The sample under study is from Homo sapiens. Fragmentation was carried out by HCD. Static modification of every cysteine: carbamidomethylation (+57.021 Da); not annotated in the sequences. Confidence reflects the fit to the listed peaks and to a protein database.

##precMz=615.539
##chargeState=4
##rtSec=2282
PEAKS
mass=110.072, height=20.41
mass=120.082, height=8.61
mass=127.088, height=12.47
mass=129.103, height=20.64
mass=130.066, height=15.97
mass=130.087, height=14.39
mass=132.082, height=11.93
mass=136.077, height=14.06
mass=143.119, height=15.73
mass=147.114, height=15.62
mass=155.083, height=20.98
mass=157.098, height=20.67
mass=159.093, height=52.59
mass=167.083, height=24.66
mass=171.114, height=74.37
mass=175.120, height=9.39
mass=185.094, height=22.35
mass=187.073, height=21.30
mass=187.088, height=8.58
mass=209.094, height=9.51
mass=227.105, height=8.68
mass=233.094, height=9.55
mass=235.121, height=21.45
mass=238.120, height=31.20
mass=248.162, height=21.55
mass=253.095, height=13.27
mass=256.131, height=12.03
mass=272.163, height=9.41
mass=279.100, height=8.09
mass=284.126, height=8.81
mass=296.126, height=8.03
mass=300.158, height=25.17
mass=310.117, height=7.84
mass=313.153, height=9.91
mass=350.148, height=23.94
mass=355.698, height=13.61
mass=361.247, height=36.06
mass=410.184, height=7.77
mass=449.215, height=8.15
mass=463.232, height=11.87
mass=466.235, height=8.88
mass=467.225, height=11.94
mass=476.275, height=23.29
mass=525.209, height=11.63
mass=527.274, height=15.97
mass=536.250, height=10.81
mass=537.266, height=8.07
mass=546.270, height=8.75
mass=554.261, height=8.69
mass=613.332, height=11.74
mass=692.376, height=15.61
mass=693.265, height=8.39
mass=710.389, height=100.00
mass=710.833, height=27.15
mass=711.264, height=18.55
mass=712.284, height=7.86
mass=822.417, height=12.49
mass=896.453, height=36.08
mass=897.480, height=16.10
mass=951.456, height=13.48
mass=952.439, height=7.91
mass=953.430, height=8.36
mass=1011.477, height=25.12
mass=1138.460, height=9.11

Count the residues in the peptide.
It contains 25 residues.

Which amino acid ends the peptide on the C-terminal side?
Lysine, written K.

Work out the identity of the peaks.
110.072 immonium H, 127.088 internal GP-CO, 129.103 y1-H2O, 130.087 y1-NH3, 143.119 a2, 147.114 y1, 155.083 internal GP, 157.098 internal PS-CO, 159.093 immonium W, 167.083 internal PS-H2O, 171.114 b2, 185.094 internal PS, 187.073 internal GE, 209.094 internal EP-H2O, 227.105 internal EP, 235.121 internal PH, 238.120 internal PSA-H2O, 248.162 y2, 253.095 internal HD, 256.131 internal PSA, 272.163 a3, 284.126 internal GEP, 300.158 b3, 310.117 internal GHD, 313.153 internal PSAG, 350.148 internal PHD, 355.698 y6 2+, 361.247 y3, 463.232 internal PHDL, 466.235 b5-H2O, 467.225 internal HDLT, 476.275 y4, 536.250 y15 3+, 537.266 b6-H2O, 613.332 y5, 692.376 y6-H2O, 710.389 y6, 710.833 y14 2+, 896.453 y8, 1011.477 y9

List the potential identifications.
LGEPSAGPGSWGSAGHDGEPHDLTK [99%]

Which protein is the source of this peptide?
Arf-GAP with SH3 domain, ANK repeat and PH domain-containing protein 3 (ASAP3, Q8TDY4), residues 402 to 426.

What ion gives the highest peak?
The ion observed at m/z 710.389 is y6. It represents the last 6 residues (PHDLTK), charge 1+.

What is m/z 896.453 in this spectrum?
The ion y8 accounts for m/z 896.453: the last 8 residues (GEPHDLTK), charge 1+.

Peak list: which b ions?
b2 and b3.